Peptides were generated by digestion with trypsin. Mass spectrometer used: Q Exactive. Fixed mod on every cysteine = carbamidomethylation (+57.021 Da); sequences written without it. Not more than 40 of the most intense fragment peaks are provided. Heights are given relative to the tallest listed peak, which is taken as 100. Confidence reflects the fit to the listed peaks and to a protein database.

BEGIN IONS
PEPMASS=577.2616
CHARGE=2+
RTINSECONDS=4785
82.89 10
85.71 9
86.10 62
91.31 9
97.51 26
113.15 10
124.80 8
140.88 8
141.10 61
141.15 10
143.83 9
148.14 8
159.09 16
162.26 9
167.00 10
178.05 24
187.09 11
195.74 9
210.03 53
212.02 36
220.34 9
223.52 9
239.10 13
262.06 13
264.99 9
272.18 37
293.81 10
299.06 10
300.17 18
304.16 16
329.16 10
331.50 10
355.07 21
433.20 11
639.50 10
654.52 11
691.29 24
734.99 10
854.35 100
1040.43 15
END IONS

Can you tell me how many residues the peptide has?
8 residues.

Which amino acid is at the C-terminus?
R (arginine).

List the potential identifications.
1. IWYEEEER (99%)

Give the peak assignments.
304.16 → y2
433.20 → y3
691.29 → y5
854.35 → y6
1040.43 → y7
300.17 → b2
272.18 → a2
86.10 → imm L/I
159.09 → imm W

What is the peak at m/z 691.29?
Identity of m/z 691.29: y5 - the last 5 residues (EEEER), charge 1+.

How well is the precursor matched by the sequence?
Theoretical m/z = 577.2617, thus error = -0.1 ppm.